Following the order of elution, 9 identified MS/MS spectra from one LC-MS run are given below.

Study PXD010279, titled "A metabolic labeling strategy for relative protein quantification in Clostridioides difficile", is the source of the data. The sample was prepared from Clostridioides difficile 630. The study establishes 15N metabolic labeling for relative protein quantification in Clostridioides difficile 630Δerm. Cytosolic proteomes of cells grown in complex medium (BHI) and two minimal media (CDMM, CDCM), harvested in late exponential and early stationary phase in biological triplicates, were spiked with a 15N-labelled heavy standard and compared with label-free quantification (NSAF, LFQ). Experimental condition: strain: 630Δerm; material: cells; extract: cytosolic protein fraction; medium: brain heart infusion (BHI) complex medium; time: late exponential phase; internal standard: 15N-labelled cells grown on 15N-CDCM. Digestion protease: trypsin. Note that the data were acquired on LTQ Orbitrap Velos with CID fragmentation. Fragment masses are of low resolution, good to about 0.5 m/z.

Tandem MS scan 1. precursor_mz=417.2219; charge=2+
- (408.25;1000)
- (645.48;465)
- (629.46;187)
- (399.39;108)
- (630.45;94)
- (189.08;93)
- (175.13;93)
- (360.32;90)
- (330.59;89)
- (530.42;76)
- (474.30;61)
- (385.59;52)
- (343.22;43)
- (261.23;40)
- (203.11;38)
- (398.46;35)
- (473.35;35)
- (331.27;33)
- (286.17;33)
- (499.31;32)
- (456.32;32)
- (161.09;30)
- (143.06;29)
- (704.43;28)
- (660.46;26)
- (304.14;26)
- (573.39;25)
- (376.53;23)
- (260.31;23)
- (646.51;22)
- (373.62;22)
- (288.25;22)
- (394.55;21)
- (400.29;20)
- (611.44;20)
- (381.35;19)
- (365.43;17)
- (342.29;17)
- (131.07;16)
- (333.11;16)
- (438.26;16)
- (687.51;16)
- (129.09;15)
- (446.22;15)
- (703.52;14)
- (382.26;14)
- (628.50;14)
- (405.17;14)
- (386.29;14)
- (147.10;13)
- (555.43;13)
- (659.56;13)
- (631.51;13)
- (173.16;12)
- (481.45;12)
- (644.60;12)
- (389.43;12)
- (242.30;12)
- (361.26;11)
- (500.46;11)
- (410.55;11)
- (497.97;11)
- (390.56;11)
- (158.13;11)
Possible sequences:
#1 STDGIVNK	99%
Modified residues: none
Mass error: +0.2 ppm
Bond coverage: 5 of 7
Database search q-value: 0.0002
Protein match: D-isomer specific 2-hydroxyacid dehydrogenase (CD630_33100, Q180F5)
Assigned peaks: precursor-H2O++ (408.25); y6+ (645.48); b2+ (189.08); y3+ (360.32); y5+ (530.42); b5+ (474.30); y2+ (261.23); y4+ (473.35); b3-H2O+ (286.17); a2+ (161.09); b3+ (304.14); b6+ (573.39); y6+ M+1 (646.51)

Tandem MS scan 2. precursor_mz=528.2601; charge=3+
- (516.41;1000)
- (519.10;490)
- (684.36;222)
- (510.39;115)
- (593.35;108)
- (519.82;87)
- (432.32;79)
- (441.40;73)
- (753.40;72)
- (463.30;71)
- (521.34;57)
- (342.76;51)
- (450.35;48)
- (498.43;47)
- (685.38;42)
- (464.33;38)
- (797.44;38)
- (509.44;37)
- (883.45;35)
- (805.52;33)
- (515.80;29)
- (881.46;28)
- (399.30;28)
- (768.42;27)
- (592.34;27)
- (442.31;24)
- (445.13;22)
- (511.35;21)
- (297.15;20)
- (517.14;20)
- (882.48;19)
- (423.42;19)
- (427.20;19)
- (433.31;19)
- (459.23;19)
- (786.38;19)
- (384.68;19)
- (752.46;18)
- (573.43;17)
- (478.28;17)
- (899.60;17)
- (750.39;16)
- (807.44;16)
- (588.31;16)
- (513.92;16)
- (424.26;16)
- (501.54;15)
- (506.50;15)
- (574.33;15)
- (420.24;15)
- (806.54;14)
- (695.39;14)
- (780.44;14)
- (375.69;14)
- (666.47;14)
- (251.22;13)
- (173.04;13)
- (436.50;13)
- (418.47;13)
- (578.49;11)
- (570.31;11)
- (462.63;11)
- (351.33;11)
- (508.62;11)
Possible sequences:
#1 EKNESPTIYTDSAK	98%
Modified residues: none
Mass error: +3.9 ppm
Bond coverage: 4 of 13
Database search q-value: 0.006
Protein match: Glycogen biosynthesis protein (glgD, Q18A80)
Assigned peaks: y6+ (684.36); y5+ (521.34); y6++ (342.76); y9++ (498.43); y7+ (797.44); y7++ (399.30); b7-H2O+ (768.42)

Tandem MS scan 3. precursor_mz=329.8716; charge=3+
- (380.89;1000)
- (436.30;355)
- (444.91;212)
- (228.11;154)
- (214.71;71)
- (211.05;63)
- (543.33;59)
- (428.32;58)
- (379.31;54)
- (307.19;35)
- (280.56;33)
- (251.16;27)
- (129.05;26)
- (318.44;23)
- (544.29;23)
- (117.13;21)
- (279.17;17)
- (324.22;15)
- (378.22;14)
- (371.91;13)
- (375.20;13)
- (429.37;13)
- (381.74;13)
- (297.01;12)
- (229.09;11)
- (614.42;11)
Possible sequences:
#1 VQFGKPIAK	99%
Modified residues: none
Mass error: +1.7 ppm
Bond coverage: 4 of 8
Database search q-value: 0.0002
Protein match: Acyl-CoA dehydrogenase, short-chain specific (acdB, Q188I5)
Assigned peaks: y7++ (380.89); y8++ (444.91); b2+ (228.11); y4++ (214.71); b2-NH3+ (211.05); b5-NH3+ (543.33); y4+ (428.32); y6++ (307.19); b5++ (280.56); y1-H2O+ (129.05); b5-NH3+ M+1 (544.29); y4+ M+1 (429.37)

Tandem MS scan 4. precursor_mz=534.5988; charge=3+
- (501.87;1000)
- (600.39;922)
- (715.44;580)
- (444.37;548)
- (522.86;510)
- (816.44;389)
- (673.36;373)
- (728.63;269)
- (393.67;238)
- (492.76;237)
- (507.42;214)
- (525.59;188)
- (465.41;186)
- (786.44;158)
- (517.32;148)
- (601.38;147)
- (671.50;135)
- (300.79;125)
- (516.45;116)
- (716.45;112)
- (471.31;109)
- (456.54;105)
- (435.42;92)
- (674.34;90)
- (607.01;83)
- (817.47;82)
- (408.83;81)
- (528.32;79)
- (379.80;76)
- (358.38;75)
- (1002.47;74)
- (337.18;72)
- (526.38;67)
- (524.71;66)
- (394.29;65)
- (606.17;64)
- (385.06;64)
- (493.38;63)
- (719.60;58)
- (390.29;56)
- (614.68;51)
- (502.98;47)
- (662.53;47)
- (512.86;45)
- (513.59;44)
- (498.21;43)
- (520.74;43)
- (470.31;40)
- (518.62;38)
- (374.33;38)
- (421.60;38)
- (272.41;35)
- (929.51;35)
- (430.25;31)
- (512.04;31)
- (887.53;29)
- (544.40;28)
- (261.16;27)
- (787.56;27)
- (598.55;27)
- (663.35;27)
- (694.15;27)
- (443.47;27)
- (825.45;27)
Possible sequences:
#1 KM(+15.99)NPGELTDPEINK	99%
Modified residues: oxidation on M2
Mass error: -1.3 ppm
Bond coverage: 8 of 13
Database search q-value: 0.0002
Assigned peaks: b9++ (501.87); y5+ (600.39); y6+ (715.44); b8++ (444.37); y7+ (816.44); b6+ (673.36); b13++ or y13-H2O++ (728.63); b7++ (393.67); b9-H2O++ (492.76); y8++ (465.41); b7+ (786.44); y5+ M+1 (601.38); b12++ (671.50); y5++ (300.79); y6+ M+1 (716.45); y8-H2O++ (456.54); b8-H2O++ (435.42); b6+ M+1 (674.34); y11++ (607.01); y7+ M+1 (817.47); y7++ (408.83); b9+ (1002.47); b6++ (337.18); b3+ (390.29); b4-NH3+ (470.31); y3+ (374.33); y8+ (929.51); b8+ (887.53); b5+ (544.40); y2+ (261.16); b7+ M+1 (787.56)

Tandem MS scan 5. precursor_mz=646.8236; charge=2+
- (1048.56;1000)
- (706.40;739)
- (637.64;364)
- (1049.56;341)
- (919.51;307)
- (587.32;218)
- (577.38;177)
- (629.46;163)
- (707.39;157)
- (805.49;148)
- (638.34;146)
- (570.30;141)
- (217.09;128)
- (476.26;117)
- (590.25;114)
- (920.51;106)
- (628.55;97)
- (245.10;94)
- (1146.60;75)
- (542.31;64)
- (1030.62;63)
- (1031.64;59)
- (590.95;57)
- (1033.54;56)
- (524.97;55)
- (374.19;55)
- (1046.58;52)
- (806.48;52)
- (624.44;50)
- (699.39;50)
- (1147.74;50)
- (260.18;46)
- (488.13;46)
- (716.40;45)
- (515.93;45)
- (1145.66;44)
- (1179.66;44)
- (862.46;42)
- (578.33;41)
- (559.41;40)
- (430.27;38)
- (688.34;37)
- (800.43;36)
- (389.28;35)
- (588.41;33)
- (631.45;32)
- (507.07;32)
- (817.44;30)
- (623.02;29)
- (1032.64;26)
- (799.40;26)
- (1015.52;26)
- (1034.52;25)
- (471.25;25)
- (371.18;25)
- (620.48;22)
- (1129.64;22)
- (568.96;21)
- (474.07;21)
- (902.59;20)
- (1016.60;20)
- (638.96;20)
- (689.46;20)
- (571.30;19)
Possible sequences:
#1 LMENVETSELK	99%
Modified residues: none
Mass error: -0.2 ppm
Bond coverage: 10 of 10
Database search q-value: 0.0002
Protein match: Peptidase, M19 family (CD630_35700, Q181H2)
Assigned peaks: y9+ (1048.56); y6+ (706.40); precursor-H2O++ (637.64); y9+ M+1 (1049.56); y8+ (919.51); b5+ (587.32); y5+ (577.38); y6+ M+1 (707.39); y7+ (805.49); b5-NH3+ (570.30); a2+ (217.09); y4+ (476.26); y10++ (590.25); y8+ M+1 (920.51); b2+ (245.10); b10+ (1146.60); y9-H2O+ (1030.62); b9+ (1033.54); y9++ (524.97); b3+ (374.19); y7+ M+1 (806.48); b6-NH3+ (699.39); b10+ M+1 (1147.74); y2+ (260.18); b4+ (488.13); b6+ (716.40); y10+ (1179.66); y5+ M+1 (578.33); b7-NH3+ (800.43); y3+ (389.28); b5+ M+1 (588.41); b7+ (817.44); b7-H2O+ (799.40); b9-H2O+ (1015.52); b9+ M+1 (1034.52); b4-NH3+ (471.25); y3-H2O+ (371.18); b10-NH3+ (1129.64); b5-NH3+ M+1 (571.30)

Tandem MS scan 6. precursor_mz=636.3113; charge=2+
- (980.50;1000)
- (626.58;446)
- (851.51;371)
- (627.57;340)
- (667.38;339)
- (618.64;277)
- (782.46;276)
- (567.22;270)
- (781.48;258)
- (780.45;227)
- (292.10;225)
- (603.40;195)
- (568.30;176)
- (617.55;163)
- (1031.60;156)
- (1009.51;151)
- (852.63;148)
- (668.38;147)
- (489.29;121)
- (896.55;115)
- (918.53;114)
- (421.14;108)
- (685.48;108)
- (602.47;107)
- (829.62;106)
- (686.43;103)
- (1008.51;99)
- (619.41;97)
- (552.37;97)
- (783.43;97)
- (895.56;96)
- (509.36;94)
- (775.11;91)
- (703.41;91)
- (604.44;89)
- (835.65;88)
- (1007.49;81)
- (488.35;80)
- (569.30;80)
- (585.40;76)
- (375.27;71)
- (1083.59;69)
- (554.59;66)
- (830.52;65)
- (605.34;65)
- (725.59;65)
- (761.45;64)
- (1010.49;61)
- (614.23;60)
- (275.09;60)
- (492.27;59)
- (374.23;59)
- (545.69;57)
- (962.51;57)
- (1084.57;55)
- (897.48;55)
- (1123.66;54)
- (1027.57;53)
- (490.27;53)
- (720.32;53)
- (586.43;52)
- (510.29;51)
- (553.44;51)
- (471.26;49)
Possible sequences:
#1 YQEALDYLEK	99%
Modified residues: none
Mass error: -0.1 ppm
Bond coverage: 5 of 9
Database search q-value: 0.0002
Protein match: Glycosyltransferase (CD630_02400, Q18CX6)
Assigned peaks: y8+ (980.50); y7+ (851.51); y5+ (667.38); y6+ (780.45); b2+ (292.10); y7+ M+1 (852.63); y5+ M+1 (668.38); b3+ (421.14); y4+ (552.37); b5+ (605.34); b2-NH3+ (275.09); b4+ (492.27); y8-H2O+ (962.51); b6+ (720.32)

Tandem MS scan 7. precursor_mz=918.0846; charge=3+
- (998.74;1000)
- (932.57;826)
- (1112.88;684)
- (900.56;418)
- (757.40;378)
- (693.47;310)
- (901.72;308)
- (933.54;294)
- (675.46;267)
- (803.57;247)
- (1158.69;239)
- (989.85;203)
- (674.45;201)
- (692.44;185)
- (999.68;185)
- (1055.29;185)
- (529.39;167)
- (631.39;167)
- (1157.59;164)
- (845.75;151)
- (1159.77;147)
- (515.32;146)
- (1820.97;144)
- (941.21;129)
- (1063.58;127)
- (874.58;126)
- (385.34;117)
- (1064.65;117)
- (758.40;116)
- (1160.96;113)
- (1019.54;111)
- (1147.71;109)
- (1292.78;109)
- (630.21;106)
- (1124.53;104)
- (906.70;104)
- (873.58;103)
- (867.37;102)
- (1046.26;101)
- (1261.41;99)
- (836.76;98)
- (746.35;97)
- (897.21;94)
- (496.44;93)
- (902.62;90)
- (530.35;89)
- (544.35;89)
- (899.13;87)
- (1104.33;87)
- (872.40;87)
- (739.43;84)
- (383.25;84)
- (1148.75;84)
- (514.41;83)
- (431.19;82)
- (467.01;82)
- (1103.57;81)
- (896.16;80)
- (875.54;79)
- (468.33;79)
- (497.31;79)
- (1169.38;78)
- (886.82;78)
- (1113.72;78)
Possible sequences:
#1 DGENIDIDFQNAQNDMPTTQSIASK	90%
Modified residues: none
Mass error: +0.9 ppm
Bond coverage: 12 of 24
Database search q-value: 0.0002
Protein match: ABC-type transport system, sugar-family extracellular solute-binding protein (CD630_08730, Q18A65)
Assigned peaks: y18++ (998.74); y9+ (932.57); y20++ (1112.88); b7+ (757.40); y9+ M+1 (933.54); y15++ (803.57); y19++ (1055.29); b5+ (529.39); b15++ (845.75); y17++ (941.21); y10+ (1063.58); b7+ M+1 (758.40); b9+ (1019.54); y12+ (1292.78); b20++ (1124.53); y16++ (867.37); y19-H2O++ (1046.26); y14++ (746.35); b8+ (872.40); b7-H2O+ (739.43); y9++ (467.01); y20-H2O++ (1103.57); y21++ (1169.38)

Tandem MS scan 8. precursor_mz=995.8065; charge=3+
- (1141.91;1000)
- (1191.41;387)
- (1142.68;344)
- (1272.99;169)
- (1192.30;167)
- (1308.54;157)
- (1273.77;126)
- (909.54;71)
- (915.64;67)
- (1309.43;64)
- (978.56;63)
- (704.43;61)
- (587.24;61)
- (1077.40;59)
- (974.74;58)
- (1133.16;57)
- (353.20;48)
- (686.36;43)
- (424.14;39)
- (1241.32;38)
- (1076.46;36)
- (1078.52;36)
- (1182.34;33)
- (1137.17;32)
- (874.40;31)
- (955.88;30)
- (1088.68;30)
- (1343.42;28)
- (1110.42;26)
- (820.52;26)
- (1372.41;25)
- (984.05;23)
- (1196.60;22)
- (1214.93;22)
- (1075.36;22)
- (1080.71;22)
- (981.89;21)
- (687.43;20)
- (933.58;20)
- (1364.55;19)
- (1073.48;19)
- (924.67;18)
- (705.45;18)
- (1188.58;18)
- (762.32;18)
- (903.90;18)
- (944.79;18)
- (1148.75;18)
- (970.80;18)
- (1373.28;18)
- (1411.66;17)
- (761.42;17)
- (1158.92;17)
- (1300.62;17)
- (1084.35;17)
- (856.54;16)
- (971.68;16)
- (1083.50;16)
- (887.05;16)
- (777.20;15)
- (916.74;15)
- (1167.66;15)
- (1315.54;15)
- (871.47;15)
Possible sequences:
#1 ELQAYVPEDSLSKDSNEM(+15.99)IESVFGPGK	90%
Modified residues: oxidation on M18
Mass error: +0.5 ppm
Bond coverage: 9 of 26
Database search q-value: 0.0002
Protein match: ABC-type transport system, sugar-family extracellular solute-binding protein (CD630_25500, Q182N7)
Assigned peaks: y21++ (1141.91); y22++ or b21++ (1191.41); y23++ (1272.99); y24++ (1308.54); b6+ (704.43); b3-H2O+ (353.20); b4-H2O+ (424.14); b22++ (1241.32); b24++ (1343.42); y8+ (820.52); y25++ (1372.41); y10+ (1080.71); y9+ (933.58); b6+ M+1 (705.45)

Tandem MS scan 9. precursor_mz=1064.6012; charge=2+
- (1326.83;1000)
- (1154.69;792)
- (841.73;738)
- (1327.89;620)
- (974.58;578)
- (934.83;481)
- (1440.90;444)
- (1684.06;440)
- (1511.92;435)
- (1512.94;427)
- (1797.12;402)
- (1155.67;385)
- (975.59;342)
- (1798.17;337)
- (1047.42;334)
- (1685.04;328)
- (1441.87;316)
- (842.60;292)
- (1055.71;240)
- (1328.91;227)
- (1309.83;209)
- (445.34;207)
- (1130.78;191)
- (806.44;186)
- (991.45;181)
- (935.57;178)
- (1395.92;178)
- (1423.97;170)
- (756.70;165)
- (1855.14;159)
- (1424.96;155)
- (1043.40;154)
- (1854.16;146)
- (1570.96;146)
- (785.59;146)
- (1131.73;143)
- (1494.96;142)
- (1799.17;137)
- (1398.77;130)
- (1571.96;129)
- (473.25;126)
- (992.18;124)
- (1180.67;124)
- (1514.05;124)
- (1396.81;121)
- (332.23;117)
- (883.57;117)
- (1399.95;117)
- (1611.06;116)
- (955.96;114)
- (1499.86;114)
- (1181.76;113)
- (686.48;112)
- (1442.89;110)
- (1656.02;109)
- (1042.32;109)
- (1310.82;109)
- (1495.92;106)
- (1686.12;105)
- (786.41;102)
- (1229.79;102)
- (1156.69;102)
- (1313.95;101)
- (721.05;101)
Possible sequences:
#1 FLGEAVANPVRPFTAILGGAK	99%
Modified residues: none
Mass error: +1.8 ppm
Bond coverage: 15 of 20
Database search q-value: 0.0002
Protein match: Phosphoglycerate kinase (pgk, Q181T8)
Assigned peaks: y13+ (1326.83); b11+ (1154.69); y17++ (841.73); y13+ M+1 (1327.89); y10+ (974.58); y19++ (934.83); y14+ (1440.90); b16+ (1684.06); y15+ (1511.92); y15+ M+1 (1512.94); b17+ (1797.12); b11+ M+1 (1155.67); y10+ M+1 (975.59); b17+ M+1 (1798.17); b16+ M+1 (1685.04); y14+ M+1 (1441.87); precursor-H2O++ (1055.71); y13-NH3+ (1309.83); y5+ (445.34); y11+ (1130.78); y15++ (756.70); b18+ M+1 (1855.14); b18+ (1854.16); b15+ (1570.96); y11+ M+1 (1131.73); y15-NH3+ (1494.96); b13+ (1398.77); b15+ M+1 (1571.96); y4+ (332.23); b13+ M+1 (1399.95); y16+ (1611.06); b14+ (1499.86); a16+ (1656.02); y13-NH3+ M+1 (1310.82); y15-NH3+ M+1 (1495.92); y12+ (1229.79); y14++ (721.05)